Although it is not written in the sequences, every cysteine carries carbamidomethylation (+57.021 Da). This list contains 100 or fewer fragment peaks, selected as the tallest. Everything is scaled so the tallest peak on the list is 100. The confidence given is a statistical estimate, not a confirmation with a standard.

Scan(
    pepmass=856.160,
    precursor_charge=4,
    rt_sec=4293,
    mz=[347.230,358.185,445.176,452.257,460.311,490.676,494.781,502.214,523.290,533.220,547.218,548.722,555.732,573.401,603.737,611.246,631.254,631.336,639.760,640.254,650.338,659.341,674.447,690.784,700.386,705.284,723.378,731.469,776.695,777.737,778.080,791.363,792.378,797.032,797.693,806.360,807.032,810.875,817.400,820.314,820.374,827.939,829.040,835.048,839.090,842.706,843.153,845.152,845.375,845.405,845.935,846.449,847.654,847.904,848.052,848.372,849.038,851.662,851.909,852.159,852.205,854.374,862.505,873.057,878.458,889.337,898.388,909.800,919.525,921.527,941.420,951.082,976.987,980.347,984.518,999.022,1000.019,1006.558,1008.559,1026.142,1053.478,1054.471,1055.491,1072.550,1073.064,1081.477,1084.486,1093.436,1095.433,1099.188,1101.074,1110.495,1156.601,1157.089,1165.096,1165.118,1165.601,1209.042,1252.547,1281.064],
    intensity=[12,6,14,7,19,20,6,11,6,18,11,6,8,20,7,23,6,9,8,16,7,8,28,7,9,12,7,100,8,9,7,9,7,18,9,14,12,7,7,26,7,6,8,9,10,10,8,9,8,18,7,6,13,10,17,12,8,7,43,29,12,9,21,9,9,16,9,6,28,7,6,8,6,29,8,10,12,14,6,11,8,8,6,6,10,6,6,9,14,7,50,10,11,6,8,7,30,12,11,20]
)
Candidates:
1. KEAESCDCLQGFQLTHSLGGGT[-18.0106]GSGMGTLLISK (confidence 0.60)
2. KEAESCDCLQGFQLTHS[-18.0106]LGGGTGSGMGTLLISK (confidence 0.10)
3. KEAESCDCLQGFQLTHSLGGGTGS[-18.0106]GMGTLLISK (confidence 0.05)
The doubt is over which residue is modified.
Precursor neutral mass: 3420.611 Da
Fragment annotation (first sequence):
- y3+, 347.230
- y4+, 460.311
- b8++, 490.676
- y10-H2O++, 494.781
- y11-H2O++, 523.290
- b9++, 547.218
- y5+, 573.401
- b10++, 611.246
- b11-NH3++, 631.254
- b11++, 639.760
- y15-H2O++, 650.338
- y15++, 659.341
- y6+, 674.447
- b6+, 705.284
- y7+, 731.469
- b7+, 820.314
- y18++, 827.939
- b24+++, 835.048
- precursor-H2O++++, 851.662
- precursor-NH3++++, 851.909
- precursor-NH3++++ isotope, 852.159
- y8+, 862.505
- y19++, 878.458
- y9+, 919.525
- b8+, 980.347
- y21++, 999.022
- y10+, 1006.558
- y31+++, 1055.491
- y22++, 1072.550
- b19++, 1081.477
- b9+, 1093.436
- y23++, 1101.074
- y24-NH3++, 1156.601
- y24++, 1165.096

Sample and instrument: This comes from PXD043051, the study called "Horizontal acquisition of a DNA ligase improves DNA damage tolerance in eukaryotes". In terms of species, the sample is from Adineta vaga. Experimental condition: material: whole animal soluble protein extract. Protein digestion was performed with trypsin. Instrument of acquisition: timsTOF Pro.